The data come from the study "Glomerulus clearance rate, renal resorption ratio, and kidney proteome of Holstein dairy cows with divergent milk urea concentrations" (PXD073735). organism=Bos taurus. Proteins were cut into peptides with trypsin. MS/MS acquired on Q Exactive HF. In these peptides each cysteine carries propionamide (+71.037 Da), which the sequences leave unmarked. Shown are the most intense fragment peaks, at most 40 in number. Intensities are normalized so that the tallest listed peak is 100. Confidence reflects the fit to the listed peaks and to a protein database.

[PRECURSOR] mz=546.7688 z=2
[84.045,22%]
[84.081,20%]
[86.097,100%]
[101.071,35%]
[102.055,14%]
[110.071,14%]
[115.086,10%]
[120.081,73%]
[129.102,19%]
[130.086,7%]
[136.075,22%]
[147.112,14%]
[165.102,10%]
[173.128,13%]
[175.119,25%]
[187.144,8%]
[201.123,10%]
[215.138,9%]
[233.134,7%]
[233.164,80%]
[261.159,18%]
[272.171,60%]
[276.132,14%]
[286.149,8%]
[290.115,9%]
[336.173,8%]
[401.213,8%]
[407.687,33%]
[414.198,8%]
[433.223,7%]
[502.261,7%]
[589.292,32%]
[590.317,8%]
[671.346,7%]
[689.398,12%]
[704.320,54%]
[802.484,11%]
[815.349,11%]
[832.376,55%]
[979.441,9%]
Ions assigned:
| m/z | ion |
|---|---|
| 84.05 | immonium E-H2O |
| 86.10 | immonium L/I |
| 101.07 | immonium Q |
| 102.06 | immonium E |
| 120.08 | immonium F |
| 175.12 | y1 |
| 233.16 | a2 |
| 261.16 | b2 |
| 272.17 | y2 |
| 276.13 | int. FQ |
| 401.21 | y3 |
| 407.69 | y7-H2O²⁺ |
| 502.26 | y4 |
| 589.29 | y5 |
| 704.32 | y6 |
| 815.35 | y7-NH3 |
| 832.38 | y7 |
| 979.44 | y8 |
Possible sequences: {"LFQDSTEPR": "almost certain"}
PTMs: none; Calculated mass: 1091.5247 Da; Mass error: -1.5 ppm; Share of listed intensity explained: 73%; Bond coverage: 8 of 8; Species: Bos taurus